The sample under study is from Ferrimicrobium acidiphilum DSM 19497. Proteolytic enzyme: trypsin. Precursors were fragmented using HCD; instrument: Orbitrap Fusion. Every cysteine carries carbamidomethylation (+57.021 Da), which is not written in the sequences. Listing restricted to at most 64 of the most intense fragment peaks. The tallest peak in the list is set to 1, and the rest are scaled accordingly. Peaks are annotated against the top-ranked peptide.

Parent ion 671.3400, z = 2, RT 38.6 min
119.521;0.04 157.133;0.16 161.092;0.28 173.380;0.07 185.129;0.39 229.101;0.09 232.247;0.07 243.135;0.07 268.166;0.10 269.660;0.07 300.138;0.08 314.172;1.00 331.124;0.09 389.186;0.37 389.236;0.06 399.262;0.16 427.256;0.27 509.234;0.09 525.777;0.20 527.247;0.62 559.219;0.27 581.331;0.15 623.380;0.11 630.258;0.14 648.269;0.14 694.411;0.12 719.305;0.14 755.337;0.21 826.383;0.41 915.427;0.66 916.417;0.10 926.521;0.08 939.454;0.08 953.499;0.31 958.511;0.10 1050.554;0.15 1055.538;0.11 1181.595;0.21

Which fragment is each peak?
[(161.092, "y2"), (389.186, "y4"), (648.269, "y7"), (719.305, "y8"), (915.427, "y10"), (185.129, "b2"), (314.172, "b3"), (427.256, "b4"), (623.380, "b6"), (694.411, "b7"), (953.499, "b10"), (1050.554, "b11"), (1181.595, "b12"), (630.258, "y7-H2O"), (157.133, "a2"), (399.262, "a4"), (229.101, "internal-PM"), (243.135, "internal-LE"), (268.166, "internal-PVA"), (300.138, "internal-PMA"), (331.124, "internal-ASGD"), (527.247, "internal-PVASGD")]

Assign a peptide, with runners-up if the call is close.
ALEIPVASGDPMAA 0.99